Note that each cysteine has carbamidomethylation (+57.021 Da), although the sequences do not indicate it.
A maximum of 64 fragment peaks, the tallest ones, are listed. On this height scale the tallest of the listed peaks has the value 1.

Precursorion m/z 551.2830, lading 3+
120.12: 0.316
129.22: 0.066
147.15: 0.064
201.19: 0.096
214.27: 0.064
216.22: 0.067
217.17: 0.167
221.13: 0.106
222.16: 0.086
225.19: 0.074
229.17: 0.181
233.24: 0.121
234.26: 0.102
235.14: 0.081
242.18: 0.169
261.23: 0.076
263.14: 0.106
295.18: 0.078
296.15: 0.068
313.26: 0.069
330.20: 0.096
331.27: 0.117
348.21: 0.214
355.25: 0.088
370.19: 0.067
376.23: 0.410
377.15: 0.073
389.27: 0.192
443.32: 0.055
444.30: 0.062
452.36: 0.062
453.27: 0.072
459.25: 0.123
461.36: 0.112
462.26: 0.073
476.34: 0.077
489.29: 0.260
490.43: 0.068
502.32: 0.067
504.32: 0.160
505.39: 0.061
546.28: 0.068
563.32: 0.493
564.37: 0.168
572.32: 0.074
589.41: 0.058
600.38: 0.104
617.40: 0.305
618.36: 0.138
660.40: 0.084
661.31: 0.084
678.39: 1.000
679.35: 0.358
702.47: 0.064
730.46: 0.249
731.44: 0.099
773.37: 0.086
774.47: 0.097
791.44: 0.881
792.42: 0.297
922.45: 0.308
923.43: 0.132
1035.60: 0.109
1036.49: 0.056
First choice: LDFLQLMIDSQNSK
Confidence: almost certain, 99%
Elemental formula: C72H118N18O24S
Calculated monoisotopic mass: 1650.8287 Da
Mass error: -0.9 ppm
Matched intensity: 74%
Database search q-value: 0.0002
Protein's organism: Homo sapiens
Residues the ladder does not order: L1-D2, N12-S13
Ion assignments:
imm(F): 120.12
y1-H2O: 129.22
y1: 147.15
a2: 201.19
y2-H2O: 216.22
y2-NH3: 217.17
b2: 229.17
y3-H2O: 330.20
y3: 348.21
b3: 376.23
b3 M+1: 377.15
y4-NH3: 459.25
a4: 461.36
y4: 476.34
b4: 489.29
b4 M+1: 490.43
y5-NH3: 546.28
y5: 563.32
y5 M+1: 564.37
b5-NH3: 600.38
b5: 617.40
b5 M+1: 618.36
y6-H2O: 660.40
y6: 678.39
y6 M+1: 679.35
a6: 702.47
b6: 730.46
b6 M+1: 731.44
y7-H2O: 773.37
y7: 791.44
y7 M+1: 792.42
y8: 922.45
y8 M+1: 923.43
y9: 1035.60
y9 M+1: 1036.49

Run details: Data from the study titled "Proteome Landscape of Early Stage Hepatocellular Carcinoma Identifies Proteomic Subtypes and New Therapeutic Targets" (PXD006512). Sample source (organism): Homo sapiens. The peptides come from proteins digested with trypsin. Precursors were fragmented using HCD; instrument: Orbitrap Fusion. Fragment masses are of low resolution, good to about 0.5 m/z.